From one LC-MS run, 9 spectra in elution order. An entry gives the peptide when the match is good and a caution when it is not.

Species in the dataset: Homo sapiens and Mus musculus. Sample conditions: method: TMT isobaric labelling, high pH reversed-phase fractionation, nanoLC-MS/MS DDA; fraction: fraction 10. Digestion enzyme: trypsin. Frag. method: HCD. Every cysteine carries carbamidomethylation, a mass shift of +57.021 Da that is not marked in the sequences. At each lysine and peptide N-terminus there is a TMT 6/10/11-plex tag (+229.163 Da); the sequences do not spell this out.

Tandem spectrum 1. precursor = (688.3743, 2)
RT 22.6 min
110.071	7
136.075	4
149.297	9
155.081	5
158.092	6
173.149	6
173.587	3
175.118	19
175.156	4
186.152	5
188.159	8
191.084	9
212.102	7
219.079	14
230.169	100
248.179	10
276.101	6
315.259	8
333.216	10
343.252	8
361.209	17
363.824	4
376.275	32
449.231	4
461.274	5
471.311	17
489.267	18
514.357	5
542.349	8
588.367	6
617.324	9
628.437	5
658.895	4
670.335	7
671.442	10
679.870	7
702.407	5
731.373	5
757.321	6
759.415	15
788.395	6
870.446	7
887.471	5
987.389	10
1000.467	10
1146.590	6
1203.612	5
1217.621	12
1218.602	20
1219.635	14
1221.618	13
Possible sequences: {"MQQGGGPDK": "99%"}
Taxon: Mus musculus
Peak assignments: y1 +K (376.275); y6 (759.415); y7 +Q (887.471); b1 +M (361.209); b2 +Q (489.267); b3 +Q (617.324); b5 +GG (731.373); b6 +G (788.395); b8 +PD (1000.467); y7-NH3 (870.446); a1 (333.216); a2 (461.274); int(GGP) (212.102); intact tag (230.169)

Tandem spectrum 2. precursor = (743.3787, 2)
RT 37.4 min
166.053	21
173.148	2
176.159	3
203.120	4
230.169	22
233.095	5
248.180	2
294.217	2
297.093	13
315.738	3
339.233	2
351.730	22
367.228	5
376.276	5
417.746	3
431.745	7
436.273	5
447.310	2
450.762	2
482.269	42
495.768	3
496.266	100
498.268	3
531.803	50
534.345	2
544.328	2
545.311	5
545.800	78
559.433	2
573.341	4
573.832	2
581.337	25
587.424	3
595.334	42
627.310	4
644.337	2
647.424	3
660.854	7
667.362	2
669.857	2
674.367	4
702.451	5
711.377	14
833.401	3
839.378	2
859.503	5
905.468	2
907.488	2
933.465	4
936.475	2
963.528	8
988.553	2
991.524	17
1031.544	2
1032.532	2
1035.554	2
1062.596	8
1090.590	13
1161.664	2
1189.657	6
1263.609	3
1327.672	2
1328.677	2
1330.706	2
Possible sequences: {"KDCEVVMM[+15.9949]": "98%"}
Peak assignments: y1 +M[+15.9949] (166.053); y2 +M (297.093); b1 +K (587.424); b2 +D (702.451); b4 +CE (991.524); b4++ (496.266); b5 +V (1090.590); b5++ (545.800); b6 +V (1189.657); b6++ (595.334); b7++ +M (660.854); y2-CH4SO (233.095); a1 (559.433); a4 (963.528); a5 (1062.596); a6 (1161.664); precursor-CH4SO++ (711.377); intact tag (230.169)

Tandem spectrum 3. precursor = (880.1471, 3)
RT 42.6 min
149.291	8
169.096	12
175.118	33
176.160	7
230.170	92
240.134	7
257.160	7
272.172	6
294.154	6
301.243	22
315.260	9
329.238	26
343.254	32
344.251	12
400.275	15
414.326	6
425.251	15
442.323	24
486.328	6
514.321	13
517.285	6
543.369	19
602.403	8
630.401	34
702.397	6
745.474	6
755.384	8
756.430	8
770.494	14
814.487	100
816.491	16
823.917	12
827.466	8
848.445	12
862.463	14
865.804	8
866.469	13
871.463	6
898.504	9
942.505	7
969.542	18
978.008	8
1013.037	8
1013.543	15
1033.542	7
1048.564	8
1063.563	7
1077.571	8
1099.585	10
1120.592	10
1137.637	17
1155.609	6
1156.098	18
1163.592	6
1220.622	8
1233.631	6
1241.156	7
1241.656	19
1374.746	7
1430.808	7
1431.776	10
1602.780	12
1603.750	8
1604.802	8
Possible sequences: {"VANTSTQTMGPR[+28.0313]PAAAAAAATPAVR": "85%"}
Peak assignments: y1 +R (175.118); y5++ (272.172); y8 +AAA (756.430); y9 +A (827.466); y10 +A (898.504); y11 +A (969.542); y13 +PA (1137.637); y24++ (1155.609); b1 +V (329.238); b2 +A (400.275); b3 +N (514.321); b5 +TS (702.397); b9 (1163.592); b10 +G (1220.622); b19++ (1013.037); b20++ +A (1048.564); y2-NH3 (257.160); y4-NH3 (425.251); y13-NH3 (1120.592); b15-NH3++ (862.463); a1 (301.243); a3 (486.328); int(PAA) (240.134); intact tag (230.170); b19++ isotope (1013.543)

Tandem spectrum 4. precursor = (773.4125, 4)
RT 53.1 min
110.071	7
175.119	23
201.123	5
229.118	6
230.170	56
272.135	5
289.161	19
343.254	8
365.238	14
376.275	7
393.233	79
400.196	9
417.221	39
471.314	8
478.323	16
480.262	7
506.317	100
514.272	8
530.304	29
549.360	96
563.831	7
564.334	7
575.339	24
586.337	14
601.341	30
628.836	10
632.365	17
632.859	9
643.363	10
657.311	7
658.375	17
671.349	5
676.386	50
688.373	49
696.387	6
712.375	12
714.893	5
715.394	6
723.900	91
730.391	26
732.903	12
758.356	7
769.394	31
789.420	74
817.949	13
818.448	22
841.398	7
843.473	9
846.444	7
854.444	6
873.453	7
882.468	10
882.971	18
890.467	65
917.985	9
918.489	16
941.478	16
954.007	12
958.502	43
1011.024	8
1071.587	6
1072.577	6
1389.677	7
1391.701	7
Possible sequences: {"IQDGSLDLNAAESGVQHKPSAPQGGR": "99%"}
Peak assignments: y1 +R (175.119); y3 +GG (289.161); y4 +Q (417.221); y5 +P (514.272); y8 +PSA (769.394); y9++ +K (563.831); y10++ +H (632.365); y11++ +Q (696.387); y14++ +SGV (817.949); y15++ +E (882.468); y16++ +A (917.985); b1 +I (343.254); b2 +Q (471.314); b3 +D (586.337); b4 +G (643.363); b5 +S (730.391); b6 +L (843.473); b7 +D (958.502); b8 +L (1071.587); y3-NH3 (272.135); y4-NH3 (400.196); b5-H2O (712.375); b7-NH3 (941.478); immonium H (110.071); intact tag (230.170); y9++ isotope (564.334); y14++ isotope (818.448); y15++ isotope (882.971); y16++ isotope (918.489)

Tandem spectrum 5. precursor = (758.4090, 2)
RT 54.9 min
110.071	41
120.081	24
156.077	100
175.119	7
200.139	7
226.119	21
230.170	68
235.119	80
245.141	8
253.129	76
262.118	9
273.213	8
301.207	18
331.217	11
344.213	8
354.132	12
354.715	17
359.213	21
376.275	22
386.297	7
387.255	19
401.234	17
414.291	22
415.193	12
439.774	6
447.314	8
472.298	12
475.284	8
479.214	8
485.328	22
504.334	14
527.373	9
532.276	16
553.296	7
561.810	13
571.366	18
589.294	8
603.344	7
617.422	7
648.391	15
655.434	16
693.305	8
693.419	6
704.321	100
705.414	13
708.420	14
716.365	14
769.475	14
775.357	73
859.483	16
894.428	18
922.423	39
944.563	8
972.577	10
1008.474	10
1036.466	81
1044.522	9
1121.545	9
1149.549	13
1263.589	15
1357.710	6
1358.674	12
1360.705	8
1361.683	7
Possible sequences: {"ELEDAYW[+3.9949]K": "30%"}
Peak assignments: y1 +K (376.275); y6 (1044.522); b1 +E (359.213); b2 +L (472.298); b4 +ED (716.365); a1 (331.217); intact tag (230.170)

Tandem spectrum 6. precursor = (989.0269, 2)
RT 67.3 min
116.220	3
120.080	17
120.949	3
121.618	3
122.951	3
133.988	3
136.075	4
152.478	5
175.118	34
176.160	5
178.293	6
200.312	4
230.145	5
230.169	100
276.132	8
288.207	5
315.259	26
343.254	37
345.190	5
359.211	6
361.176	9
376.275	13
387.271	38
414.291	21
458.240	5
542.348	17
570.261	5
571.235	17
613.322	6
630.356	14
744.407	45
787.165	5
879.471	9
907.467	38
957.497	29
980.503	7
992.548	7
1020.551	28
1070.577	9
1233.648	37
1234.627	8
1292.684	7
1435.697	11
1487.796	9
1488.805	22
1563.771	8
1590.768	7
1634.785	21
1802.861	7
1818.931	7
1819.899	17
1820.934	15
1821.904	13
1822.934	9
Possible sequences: {"IAQSDYIPTQ[+0.9840]QDVLR": "95%"}
Peak assignments: y1 +R (175.118); y2 +L (288.207); y3 +V (387.271); y5 +QD (630.356); y8 +PTQ[+0.9840] (957.497); y9 +I (1070.577); y10 +Y (1233.648); y12 +SD (1435.697); y13 +Q (1563.771); y14 +A (1634.785); b1 +I (343.254); b2 +A (414.291); b3 +Q (542.348); b5 +SD (744.407); b6 +Y (907.467); b7 +I (1020.551); b12 (1590.768); y5-NH3 (613.322); a1 (315.259); a6 (879.471); precursor-NH3++ (980.503); int(PTQ[+0.9840]QD) (571.235); immonium Y (136.075); intact tag (230.169)

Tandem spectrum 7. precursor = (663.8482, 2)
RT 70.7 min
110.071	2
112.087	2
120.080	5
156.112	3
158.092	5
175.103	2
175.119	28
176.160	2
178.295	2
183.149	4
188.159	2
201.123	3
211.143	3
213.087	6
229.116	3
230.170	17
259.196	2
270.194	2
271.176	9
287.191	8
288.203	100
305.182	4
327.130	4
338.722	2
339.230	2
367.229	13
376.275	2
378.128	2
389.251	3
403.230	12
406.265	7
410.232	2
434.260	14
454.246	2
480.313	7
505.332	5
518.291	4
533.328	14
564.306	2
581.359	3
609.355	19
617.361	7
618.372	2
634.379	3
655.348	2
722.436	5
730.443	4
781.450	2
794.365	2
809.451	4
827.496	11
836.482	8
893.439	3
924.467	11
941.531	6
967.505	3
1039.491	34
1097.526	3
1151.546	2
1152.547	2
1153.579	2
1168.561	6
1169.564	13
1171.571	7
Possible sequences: {"GFVEFDDLR": "99%"}
Peak assignments: y1 +R (175.119); y2 +L (288.203); y3 +D (403.230); y6 +EFD (794.365); y7 +V (893.439); b1 +G (287.191); b2 +F (434.260); b3 +V (533.328); b6 +EFD (924.467); b7 +D (1039.491); y1-NH3 (158.092); y2-H2O (270.194); y2-NH3 (271.176); a1 (259.196); a2 (406.265); a3 (505.332); int(VE-CO) (201.123); int(VE) (229.116); int(FDD) (378.128); immonium R-NH3 (112.087); immonium F (120.080); intact tag (230.170)

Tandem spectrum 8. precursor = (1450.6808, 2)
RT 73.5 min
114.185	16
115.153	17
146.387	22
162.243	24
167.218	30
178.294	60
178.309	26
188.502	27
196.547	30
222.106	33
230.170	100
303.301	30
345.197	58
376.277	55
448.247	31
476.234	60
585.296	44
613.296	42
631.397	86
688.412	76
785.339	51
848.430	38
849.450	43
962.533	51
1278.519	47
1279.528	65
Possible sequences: {"DMHGDSEYNIMFGPDICGPGTK picked at isotope +1": "90%"}
Peak assignments: y1 +K (376.277); y4 +PGT (631.397); y5 +G (688.412); b1 +D (345.197); b2 +M (476.234); b3 +H (613.296); b5 +GD (785.339); b9 (1278.519); a2 (448.247); a3 (585.296); intact tag (230.170); b9 isotope (1279.528)

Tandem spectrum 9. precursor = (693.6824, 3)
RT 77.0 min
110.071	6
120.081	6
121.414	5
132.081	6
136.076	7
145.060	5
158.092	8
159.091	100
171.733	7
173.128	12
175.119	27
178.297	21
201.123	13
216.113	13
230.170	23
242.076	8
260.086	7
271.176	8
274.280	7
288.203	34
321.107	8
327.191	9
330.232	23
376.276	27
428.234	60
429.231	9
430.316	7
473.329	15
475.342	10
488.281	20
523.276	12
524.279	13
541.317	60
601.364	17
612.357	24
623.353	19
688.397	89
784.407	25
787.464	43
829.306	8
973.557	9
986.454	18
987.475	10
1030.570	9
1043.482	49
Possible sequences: {"MDRAGDGDGWVSLAELR picked at isotope +2": "99%"}
Taxon: Homo sapiens
Peak assignments: y1 +R (175.119); y2 +L (288.203); y4 +AE (488.281); y5 +L (601.364); y6 +S (688.397); y7 +V (787.464); y8 +W (973.557); y9 +G (1030.570); y1-NH3 (158.092); y2-NH3 (271.176); immonium W (159.091); intact tag (230.170)